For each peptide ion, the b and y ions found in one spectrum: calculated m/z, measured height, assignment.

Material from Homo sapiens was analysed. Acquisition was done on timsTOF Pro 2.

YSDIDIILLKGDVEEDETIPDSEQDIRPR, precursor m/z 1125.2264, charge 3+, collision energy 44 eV
366.130 / 358 b3+
500.762 / 939 y8++
541.357 / 328 y4+
594.241 / 954 b5+
713.868 / 999 y12++
820.409 / 418 b7+
1100.504 / 403 y19++
1164.551 / 686 y20++
1417.161 / 731 b25++
1448.233 / 522 y25++
1562.288 / 209 y27++

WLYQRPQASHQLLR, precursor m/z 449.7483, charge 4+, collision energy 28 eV
288.203 / 555 y2+
401.287 / 481 y3+
476.770 / 999 y8++
529.346 / 684 y4+
666.405 / 240 y5+
667.376 / 213 y11++
748.908 / 721 y12++
753.437 / 407 y6+
972.505 / 527 b7+
1049.585 / 629 y9+

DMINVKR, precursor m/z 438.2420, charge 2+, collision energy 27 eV
247.075 / 436 b2+
303.214 / 678 y2+
402.282 / 494 y3+
516.325 / 999 y4+
629.409 / 666 y5+

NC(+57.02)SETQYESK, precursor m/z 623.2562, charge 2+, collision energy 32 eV
275.081 / 469 b2+
362.113 / 350 b3+
363.187 / 330 y3+
491.155 / 57 b4+
526.251 / 458 y4+
592.203 / 118 b5+
654.309 / 422 y5+
755.357 / 463 y6+
883.325 / 139 b7+
884.400 / 288 y7+
971.432 / 999 y8+
1131.462 / 242 y9+

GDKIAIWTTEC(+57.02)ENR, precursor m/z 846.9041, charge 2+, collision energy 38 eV
414.235 / 704 b4+
485.272 / 573 b5+
598.356 / 835 b6+
784.435 / 688 b7+
808.325 / 901 y6+
885.483 / 410 b8+
909.373 / 999 y7+
1095.452 / 901 y8+
1279.574 / 901 y10+
1404.646 / 360 b12+

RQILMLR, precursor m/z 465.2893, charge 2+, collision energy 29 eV
285.167 / 999 b2+
288.203 / 707 y2+
398.251 / 988 b3+
532.328 / 965 y4+
642.376 / 471 b5+
755.460 / 662 b6+
773.470 / 517 y6+

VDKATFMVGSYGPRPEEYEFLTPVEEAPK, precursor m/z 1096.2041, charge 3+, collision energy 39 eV
343.198 / 322 b3+
515.282 / 548 b5+
769.409 / 698 y7+
793.391 / 269 b7+
892.460 / 118 b8+
949.481 / 290 b9+
983.541 / 279 y9+
1016.007 / 365 y17++
1198.076 / 376 y21++
1199.577 / 612 b11+
1247.610 / 999 y22++
1259.602 / 247 b22++
1313.131 / 730 y23++
1386.665 / 473 y24++
1437.189 / 709 y25++
1472.707 / 322 y26++

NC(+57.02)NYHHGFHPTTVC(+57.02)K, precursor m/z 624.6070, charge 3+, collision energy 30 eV
275.081 / 622 b2+
307.143 / 521 y2+
389.124 / 782 b3+
495.247 / 608 y8++
507.260 / 492 y4+
523.758 / 608 y9++
552.187 / 145 b4+
584.231 / 376 b9++
592.287 / 579 y10++
608.307 / 246 y5+
689.246 / 724 b5+
705.360 / 999 y6+
826.305 / 319 b6+
863.354 / 811 b14++
879.385 / 420 y14++
1030.395 / 536 b8+
1046.509 / 391 y9+
1167.454 / 174 b9+
1183.568 / 405 y10+

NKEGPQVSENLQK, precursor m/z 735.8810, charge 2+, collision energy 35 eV
243.145 / 388 b2+
388.255 / 954 y3+
429.209 / 477 b4+
502.298 / 999 y4+
718.373 / 313 y6+
753.389 / 954 b7+
817.441 / 149 y7+
945.500 / 403 y8+
1042.553 / 149 y9+
1099.574 / 656 y10+
1228.617 / 731 y11+